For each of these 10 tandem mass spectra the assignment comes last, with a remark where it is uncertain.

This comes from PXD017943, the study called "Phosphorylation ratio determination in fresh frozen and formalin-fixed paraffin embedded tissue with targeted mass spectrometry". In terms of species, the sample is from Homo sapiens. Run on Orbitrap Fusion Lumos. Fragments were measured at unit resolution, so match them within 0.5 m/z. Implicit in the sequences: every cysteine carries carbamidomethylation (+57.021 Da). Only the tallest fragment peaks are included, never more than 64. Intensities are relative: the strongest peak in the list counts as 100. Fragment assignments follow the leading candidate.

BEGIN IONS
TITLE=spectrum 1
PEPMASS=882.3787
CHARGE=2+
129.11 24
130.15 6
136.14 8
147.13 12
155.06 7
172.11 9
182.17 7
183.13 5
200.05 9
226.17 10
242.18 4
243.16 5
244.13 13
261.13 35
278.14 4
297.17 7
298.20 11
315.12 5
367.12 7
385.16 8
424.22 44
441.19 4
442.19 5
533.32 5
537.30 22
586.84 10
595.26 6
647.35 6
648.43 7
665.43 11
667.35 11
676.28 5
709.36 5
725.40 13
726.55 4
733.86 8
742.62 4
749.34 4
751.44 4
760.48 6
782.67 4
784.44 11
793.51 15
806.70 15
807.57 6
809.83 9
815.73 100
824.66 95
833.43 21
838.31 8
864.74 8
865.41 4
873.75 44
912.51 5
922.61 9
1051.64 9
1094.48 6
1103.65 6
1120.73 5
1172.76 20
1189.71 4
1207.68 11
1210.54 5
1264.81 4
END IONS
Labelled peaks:
* 147.13 = y1 +K
* 261.13 = y2 +N
* 424.22 = y3 +Y
* 537.30 = y4 +L
* 665.43 = y5 +Q
* 793.51 = y6 +K
* 922.61 = y7 +E
* 1051.64 = y8 +E
* 725.40 = y12^2
* 200.05 = b2 +QA
* 315.12 = b3 +D
* 129.11 = y1-H2O
* 243.16 = y2-H2O
* 244.13 = y2-NH3
* 647.35 = y5-H2O
* 648.43 = y5-NH3
* 1207.68 = y10-H3PO4
* 676.28 = y12-H3PO4^2
* 733.86 = y13-H3PO4^2
* 182.17 = b2-H2O
* 297.17 = b3-H2O
* 298.20 = b3-NH3
* 385.16 = b4-NH3
* 441.19 = b5-H2O
* 442.19 = b5-NH3
* 1210.54 = b11-NH3
* 760.48 = b14-H3PO4^2
* 172.11 = a2
* 833.43 = precursor-H3PO4^2
* 873.75 = precursor-H2O^2
* 136.14 = imm. Y
Possible peptides: {"QADSGSS[Phospho]EEKQLYNK": "70%", "QADSGS[Phospho]SEEKQLYNK": "30%"}

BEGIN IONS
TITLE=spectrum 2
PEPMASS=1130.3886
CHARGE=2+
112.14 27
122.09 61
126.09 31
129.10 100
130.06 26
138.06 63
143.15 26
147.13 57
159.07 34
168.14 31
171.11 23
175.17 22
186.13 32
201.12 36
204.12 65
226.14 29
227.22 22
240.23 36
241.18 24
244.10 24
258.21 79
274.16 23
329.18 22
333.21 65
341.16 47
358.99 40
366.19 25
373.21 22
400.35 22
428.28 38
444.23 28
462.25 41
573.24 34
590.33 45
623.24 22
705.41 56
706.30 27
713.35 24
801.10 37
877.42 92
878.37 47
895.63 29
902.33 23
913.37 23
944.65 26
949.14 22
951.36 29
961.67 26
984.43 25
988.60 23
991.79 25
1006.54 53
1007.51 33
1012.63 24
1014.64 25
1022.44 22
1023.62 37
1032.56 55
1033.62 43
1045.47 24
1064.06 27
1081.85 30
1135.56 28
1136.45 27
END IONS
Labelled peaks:
* 147.13 = y1 +K
* 333.21 = y3 +GE
* 462.25 = y4 +E
* 590.33 = y5 +Q
* 705.41 = y6 +D
* 877.42 = y8 +GD
* 1006.54 = y9 +E
* 1135.56 = y10 +E
* 951.36 = y16^2
* 159.07 = b2 +TG
* 258.21 = b3 +V
* 129.10 = y1-H2O
* 444.23 = y4-H2O
* 902.33 = y16-H3PO4^2
* 240.23 = b3-H2O
* 341.16 = b4-H2O
* 428.28 = b5-H2O
* 1081.85 = precursor-H3PO4^2
* 706.30 = y6 M+1
* 878.37 = y8 M+1
* 1007.51 = y9 M+1
Possible peptides: {"TGVTSTS[Phospho]DS[Phospho]EEEGDDQEGEK": "20%", "TGVTST[Phospho]SDS[Phospho]EEEGDDQEGEK": "20%", "TGVTST[Phospho]S[Phospho]DSEEEGDDQEGEK": "15%", "TGVTS[Phospho]TSDS[Phospho]EEEGDDQEGEK": "15%"}

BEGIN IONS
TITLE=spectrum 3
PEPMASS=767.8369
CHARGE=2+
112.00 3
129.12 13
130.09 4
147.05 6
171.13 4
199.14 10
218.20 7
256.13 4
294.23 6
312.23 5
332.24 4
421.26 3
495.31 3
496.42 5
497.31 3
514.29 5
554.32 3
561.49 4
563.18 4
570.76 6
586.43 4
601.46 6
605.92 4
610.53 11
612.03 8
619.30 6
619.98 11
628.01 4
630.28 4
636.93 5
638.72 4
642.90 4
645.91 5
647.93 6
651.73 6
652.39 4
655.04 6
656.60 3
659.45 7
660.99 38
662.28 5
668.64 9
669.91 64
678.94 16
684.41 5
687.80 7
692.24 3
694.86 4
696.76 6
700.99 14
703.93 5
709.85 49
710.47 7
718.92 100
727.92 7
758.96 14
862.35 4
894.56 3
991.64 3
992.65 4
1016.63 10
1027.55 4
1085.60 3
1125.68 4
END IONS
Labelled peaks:
* 147.05 = y1 +K
* 218.20 = y2 +A
* 332.24 = y3 +N
* 619.30 = y6 +SSL
* 612.03 = y10^2
* 199.14 = b2 +TP
* 312.23 = b3 +L
* 129.12 = y1-H2O
* 514.29 = y5-H2O
* 601.46 = y6-H2O
* 1125.68 = y10-H3PO4
* 619.98 = y11-H3PO4^2
* 294.23 = b3-H2O
* 495.31 = b5-H3PO4
* 662.28 = b6-H3PO4
* 610.53 = b11-H3PO4^2
* 171.13 = a2
* 668.64 = y11^2 or y12-H3PO4^2
* 718.92 = precursor-H3PO4^2
* 758.96 = precursor-H2O^2
Possible peptides: {"TPLS[Phospho]NS[Phospho]RSSLNAK": "50%", "TPLS[Phospho]NSRS[Phospho]SLNAK": "20%", "TPLS[Phospho]NSRSS[Phospho]LNAK": "10%", "TPLSNS[Phospho]RS[Phospho]SLNAK": "10%"}

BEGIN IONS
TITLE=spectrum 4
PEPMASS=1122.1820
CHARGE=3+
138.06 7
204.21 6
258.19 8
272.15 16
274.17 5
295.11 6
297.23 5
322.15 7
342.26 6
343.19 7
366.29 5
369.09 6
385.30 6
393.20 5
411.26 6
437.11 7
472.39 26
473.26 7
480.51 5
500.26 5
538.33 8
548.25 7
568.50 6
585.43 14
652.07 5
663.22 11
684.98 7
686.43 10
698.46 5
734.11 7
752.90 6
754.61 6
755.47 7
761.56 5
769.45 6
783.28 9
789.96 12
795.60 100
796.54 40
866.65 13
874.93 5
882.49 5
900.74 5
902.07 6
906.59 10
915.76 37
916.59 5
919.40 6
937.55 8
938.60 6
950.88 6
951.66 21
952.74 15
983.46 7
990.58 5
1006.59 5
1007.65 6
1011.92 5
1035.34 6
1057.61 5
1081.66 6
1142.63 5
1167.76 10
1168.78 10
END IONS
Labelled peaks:
* 272.15 = y2 +PR
* 385.30 = y3 +L
* 472.39 = y4 +S
* 585.43 = y5 +I
* 698.46 = y6 +L
* 795.60 = y7 +P
* 951.66 = y9 +GV
* 1167.76 = y11 +SE
* 915.76 = y17^2
* 258.19 = b3 +AEG
* 500.26 = b5 +IE
* 686.43 = b7 +GE
* 568.50 = y5-NH3
* 866.65 = y17-H3PO4^2
* 906.59 = y17-H2O^2
* 902.07 = y18-H3PO4^2
* 769.45 = b8-H2O
* 882.49 = b9-H2O
* 473.26 = y4 M+1
* 796.54 = y7 M+1
* 952.74 = y9 M+1
Possible peptides: {"AEGIEGETLTAS[Phospho]PQAPGS[Phospho]PEDSEGVPLISLPR": "75%", "AEGIEGET[Phospho]LTASPQAPGS[Phospho]PEDSEGVPLISLPR": "10%", "AEGIEGETLT[Phospho]ASPQAPGS[Phospho]PEDSEGVPLISLPR": "10%"}

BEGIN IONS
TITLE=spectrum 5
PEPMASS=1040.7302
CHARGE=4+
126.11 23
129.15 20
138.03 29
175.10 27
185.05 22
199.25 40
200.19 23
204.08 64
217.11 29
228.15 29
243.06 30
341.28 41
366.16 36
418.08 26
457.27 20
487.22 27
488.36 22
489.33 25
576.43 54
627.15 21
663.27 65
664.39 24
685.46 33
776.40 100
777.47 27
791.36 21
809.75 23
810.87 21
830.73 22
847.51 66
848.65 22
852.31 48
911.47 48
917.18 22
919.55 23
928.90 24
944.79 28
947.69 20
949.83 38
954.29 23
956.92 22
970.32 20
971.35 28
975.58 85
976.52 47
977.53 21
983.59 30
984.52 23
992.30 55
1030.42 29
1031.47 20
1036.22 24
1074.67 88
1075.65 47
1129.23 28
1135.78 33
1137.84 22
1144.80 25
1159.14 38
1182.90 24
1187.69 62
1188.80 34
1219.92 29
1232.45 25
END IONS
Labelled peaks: no assignments
Possible peptides: not identified

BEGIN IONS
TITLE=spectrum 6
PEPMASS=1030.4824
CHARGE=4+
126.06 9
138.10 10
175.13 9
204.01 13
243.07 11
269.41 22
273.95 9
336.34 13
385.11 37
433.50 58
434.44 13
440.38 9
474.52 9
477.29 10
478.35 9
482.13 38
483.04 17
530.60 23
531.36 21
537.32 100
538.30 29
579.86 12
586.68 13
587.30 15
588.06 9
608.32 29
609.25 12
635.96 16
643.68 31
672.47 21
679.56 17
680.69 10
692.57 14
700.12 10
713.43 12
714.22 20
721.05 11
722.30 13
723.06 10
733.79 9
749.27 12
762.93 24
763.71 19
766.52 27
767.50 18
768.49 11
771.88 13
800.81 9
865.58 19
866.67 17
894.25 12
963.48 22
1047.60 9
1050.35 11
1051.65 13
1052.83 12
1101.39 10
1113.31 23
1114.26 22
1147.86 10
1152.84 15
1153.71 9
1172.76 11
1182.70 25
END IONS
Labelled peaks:
* 175.13 = y1 +R
* 440.38 = y4 +PPA
* 537.32 = y5 +P
* 269.41 = y5^2
* 608.32 = y6 +A
* 679.56 = y7 +A
* 766.52 = y8 +S
* 1051.65 = y11 +GEV
* 1152.84 = y12 +T
* 1113.31 = y21^2
* 963.48 = b9
* 635.96 = b12^2 +PPL
* 692.57 = b13^2 +L
* 721.05 = b14^2 +G
* 477.29 = b5-H3PO4
* 336.34 = b7-H3PO4^2
* 1172.76 = b12-H3PO4
* 643.68 = b13-H3PO4^2
* 385.11 = b8-H3PO4^2 or b7^2
* 433.50 = b9-H3PO4^2 or y9^2
* 482.13 = b10-H3PO4^2 or b9^2
* 865.58 = y9 or b9-H3PO4
* 1147.86 = y22-H3PO4^2 or b32^3
* 538.30 = y5 M+1
* 609.25 = y6 M+1
* 680.69 = y7 M+1
* 1153.71 = y12 M+1
Possible peptides: {"GS[Phospho]PPRPPPPPPLLGTVSS[Phospho]PSSS[Phospho]PTHLWTGEVSAAPPPAR": "35%", "GS[Phospho]PPRPPPPPPLLGTVSS[Phospho]PSS[Phospho]SPTHLWTGEVSAAPPPAR": "10%", "GS[Phospho]PPRPPPPPPLLGTVSS[Phospho]PS[Phospho]SSPTHLWTGEVSAAPPPAR": "5%", "GS[Phospho]PPRPPPPPPLLGTVS[Phospho]SPSSS[Phospho]PTHLWTGEVSAAPPPAR": "5%"}

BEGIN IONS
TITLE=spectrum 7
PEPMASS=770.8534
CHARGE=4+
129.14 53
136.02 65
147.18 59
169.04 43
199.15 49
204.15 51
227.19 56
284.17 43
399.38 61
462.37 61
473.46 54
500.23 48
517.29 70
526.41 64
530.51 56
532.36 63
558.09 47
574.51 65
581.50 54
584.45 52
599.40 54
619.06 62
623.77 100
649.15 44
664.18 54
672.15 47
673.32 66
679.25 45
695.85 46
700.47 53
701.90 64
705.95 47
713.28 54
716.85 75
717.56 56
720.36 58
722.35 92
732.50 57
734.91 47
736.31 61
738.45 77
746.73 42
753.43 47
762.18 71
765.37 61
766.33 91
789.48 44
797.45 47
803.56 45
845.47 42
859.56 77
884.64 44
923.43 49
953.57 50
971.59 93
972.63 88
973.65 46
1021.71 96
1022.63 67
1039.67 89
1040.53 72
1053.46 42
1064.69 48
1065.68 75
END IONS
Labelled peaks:
* 147.18 = y1 +K
* 399.38 = y3 +HD
* 500.23 = y4 +T
* 700.47 = y6 +SL
* 797.45 = y7 +P
* 884.64 = y8 +S
* 971.59 = y9 +S
* 766.33 = y14^2
* 1021.71 = y19^2
* 789.48 = b8
* 1039.67 = b10 +YS
* 746.73 = precursor-H3PO4^4
* 136.02 = imm. Y
* 1040.53 = b10 M+1
Possible peptides: {"SLGYHGSSYSPEGVEPVS[Phospho]PVSSPSLTHDK": "90%", "SLGYHGSSYSPEGVEPVSPVSS[Phospho]PSLTHDK": "5%"}
Modifications: phosphorylation on S18
Theoretical neutral mass: 3079.3812 Da
Error: +1.1 ppm
Residues whose order the peaks leave open: S1-S8, Y9-S10, P11-E15, P16-V20, S24-L25, H27-D28

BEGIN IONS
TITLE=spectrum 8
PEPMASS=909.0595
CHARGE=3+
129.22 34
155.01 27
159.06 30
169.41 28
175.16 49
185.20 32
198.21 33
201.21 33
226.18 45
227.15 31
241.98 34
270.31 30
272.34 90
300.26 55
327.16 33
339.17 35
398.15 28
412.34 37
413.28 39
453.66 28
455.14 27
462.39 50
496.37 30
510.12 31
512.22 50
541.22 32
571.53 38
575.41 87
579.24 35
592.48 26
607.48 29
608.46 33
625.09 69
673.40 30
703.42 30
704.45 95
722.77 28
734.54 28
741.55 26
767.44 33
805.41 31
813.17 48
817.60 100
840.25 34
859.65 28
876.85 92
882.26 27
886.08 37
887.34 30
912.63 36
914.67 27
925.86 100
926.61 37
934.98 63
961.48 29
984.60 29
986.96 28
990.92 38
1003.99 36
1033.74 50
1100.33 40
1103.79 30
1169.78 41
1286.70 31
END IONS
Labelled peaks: no assignments
Possible peptides: no reliable match

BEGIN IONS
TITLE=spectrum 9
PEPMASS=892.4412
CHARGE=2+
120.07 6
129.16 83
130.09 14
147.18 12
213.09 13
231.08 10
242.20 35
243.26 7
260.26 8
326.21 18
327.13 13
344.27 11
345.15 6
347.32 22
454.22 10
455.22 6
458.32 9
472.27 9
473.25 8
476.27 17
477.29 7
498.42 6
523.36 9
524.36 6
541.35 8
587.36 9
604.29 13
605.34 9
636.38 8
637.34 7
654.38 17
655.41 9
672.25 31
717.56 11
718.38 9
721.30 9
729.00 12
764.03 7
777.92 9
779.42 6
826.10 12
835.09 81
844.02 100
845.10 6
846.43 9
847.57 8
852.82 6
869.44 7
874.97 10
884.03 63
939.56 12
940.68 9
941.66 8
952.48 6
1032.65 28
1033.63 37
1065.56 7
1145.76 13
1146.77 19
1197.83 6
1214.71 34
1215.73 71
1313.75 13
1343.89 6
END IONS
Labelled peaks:
* 147.18 = y1 +K
* 260.26 = y2 +L
* 347.32 = y3 +S
* 476.27 = y4 +E
* 604.29 = y5 +Q
* 717.56 = y6 +I
* 846.43 = y7 +E
* 1032.65 = y9 +GE
* 1145.76 = y10 +L
* 721.30 = y12^2 +KS[Phospho]
* 231.08 = b2 +ET
* 344.27 = b3 +L
* 472.27 = b4 +K
* 129.16 = y1-H2O
* 242.20 = y2-H2O
* 458.32 = y4-H2O
* 587.36 = y5-NH3
* 1214.71 = y11-H3PO4
* 672.25 = y12-H3PO4^2
* 213.09 = b2-H2O
* 326.21 = b3-H2O
* 454.22 = b4-H2O
* 541.35 = b5-H3PO4
* 654.38 = b6-H3PO4
* 477.29 = y4 M+1
* 655.41 = b6-H3PO4 M+1
Possible peptides: {"ETLKS[Phospho]LGEEIQESLK": "99%"}
Modifications: phosphorylation on S5
Theoretical neutral mass: 1782.8652 Da
Error: +1.5 ppm
Residues whose order the peaks leave open: E1-T2, G7-E8

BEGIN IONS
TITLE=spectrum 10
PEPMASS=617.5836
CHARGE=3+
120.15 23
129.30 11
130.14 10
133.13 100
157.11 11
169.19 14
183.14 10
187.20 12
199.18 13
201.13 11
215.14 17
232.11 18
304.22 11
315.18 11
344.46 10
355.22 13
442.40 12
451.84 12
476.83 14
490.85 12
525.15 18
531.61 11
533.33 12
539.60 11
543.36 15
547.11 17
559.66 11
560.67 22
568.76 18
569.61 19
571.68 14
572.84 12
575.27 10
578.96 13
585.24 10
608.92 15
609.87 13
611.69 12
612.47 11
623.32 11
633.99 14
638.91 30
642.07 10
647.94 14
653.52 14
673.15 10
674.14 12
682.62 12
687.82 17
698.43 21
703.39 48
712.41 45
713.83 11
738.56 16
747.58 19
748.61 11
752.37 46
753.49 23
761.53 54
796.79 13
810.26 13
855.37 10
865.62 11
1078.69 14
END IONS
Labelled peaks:
* 133.13 = y1 +N
* 232.11 = y2 +V
* 304.22 = b2 +FR
* 1078.69 = b8
* 215.14 = y2-NH3
* 703.39 = b5-H2O
* 752.37 = b6-H3PO4
* 865.62 = b7-H3PO4
* 490.85 = b8-H3PO4^2
* 653.52 = b11-H3PO4^2
* 761.53 = b13-H3PO4^2
* 623.32 = b9^2 or b5-H3PO4
* 120.15 = imm. F
* 753.49 = b6-H3PO4 M+1
Possible peptides: {"FRIS[Phospho]HELDS[Phospho]ASSEVN": "50%", "FRIS[Phospho]HELDSAS[Phospho]SEVN": "40%"}